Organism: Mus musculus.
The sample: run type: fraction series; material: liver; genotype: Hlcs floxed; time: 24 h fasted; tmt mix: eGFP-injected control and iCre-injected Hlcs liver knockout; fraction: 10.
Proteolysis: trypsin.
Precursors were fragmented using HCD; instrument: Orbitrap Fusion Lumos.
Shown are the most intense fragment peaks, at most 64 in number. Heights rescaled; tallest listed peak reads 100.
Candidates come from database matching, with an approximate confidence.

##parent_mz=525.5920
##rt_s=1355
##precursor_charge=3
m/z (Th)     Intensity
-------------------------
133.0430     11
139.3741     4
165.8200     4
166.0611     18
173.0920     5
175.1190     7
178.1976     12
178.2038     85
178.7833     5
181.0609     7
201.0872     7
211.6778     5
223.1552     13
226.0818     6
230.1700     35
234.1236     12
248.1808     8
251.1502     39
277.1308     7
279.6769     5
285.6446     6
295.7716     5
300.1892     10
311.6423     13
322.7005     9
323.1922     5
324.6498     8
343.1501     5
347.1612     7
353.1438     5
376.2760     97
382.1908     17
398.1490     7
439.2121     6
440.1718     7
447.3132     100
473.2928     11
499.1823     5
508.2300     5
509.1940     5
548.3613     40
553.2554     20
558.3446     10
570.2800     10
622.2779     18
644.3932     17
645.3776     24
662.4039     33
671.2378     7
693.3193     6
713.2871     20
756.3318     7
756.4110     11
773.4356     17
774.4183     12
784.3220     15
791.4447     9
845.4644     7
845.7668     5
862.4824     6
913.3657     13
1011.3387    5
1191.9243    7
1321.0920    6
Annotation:
376.2760,y1
447.3132,y2
548.3613,y3
662.4039,y4
791.4447,y5
862.4824,y6
251.1502,b2
382.1908,b3
439.2121,b4
553.2554,b5
277.1308,b5(2+)
713.2871,b6
784.3220,b7
913.3657,b8
644.3932,y4-H2O
645.3776,y4-NH3
322.7005,y4-H2O(2+)
323.1922,y4-NH3(2+)
773.4356,y5-H2O
774.4183,y5-NH3
845.4644,y6-NH3
223.1552,a2
756.3318,a7
173.0920,TA internal
201.0872,AE internal
440.1718,HMGN internal
133.0430,imm. C(cam)
230.1700,intact tag
Proposed peptide: IHMGNC(+57.02)AENTAK(+229.16)
ID confidence: secure, 99%
PTMs: carbamidomethylation on C6 and a TMT 6/10/11-plex tag on K12 | Formula: C61[13C]4H108N19[15N]O21S2 | Calculated monoisotopic mass: 1573.7544 Da | Intensity explained: 63% | Organism: Mus musculus | Measured neutral mass: 1573.754 Da | Order not fixed by the main ion series: I1-H2